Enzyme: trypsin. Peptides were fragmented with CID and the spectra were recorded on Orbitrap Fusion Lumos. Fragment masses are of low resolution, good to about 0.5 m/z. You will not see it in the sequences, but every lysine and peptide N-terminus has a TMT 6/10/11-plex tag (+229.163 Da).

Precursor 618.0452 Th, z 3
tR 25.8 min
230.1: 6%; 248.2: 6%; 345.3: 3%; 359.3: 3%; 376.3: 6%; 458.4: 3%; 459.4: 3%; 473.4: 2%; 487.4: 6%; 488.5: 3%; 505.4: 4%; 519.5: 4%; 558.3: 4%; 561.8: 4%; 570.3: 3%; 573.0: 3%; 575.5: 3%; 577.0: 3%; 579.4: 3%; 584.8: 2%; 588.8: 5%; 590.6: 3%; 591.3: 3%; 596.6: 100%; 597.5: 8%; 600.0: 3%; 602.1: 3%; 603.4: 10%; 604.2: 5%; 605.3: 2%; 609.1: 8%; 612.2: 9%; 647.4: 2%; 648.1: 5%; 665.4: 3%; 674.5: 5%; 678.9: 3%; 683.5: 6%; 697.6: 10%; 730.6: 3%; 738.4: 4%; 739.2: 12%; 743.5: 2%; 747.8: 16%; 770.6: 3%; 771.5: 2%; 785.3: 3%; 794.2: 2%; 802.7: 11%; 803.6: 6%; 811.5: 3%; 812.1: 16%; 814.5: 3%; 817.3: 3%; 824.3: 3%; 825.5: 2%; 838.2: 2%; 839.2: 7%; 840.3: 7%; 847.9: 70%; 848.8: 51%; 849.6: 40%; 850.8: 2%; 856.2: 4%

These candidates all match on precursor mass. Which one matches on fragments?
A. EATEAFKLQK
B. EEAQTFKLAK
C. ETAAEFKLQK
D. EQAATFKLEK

EQAATFKLEK, choice D.

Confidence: 99%
Peak labels: 747.8 [y9(2+)]; 739.2 [b9(2+)]; 603.4 [y6-H2O(2+)]; 609.1 [b7-H2O(2+)]; 376.3 [y1]; 505.4 [y2]; 558.3 [b3]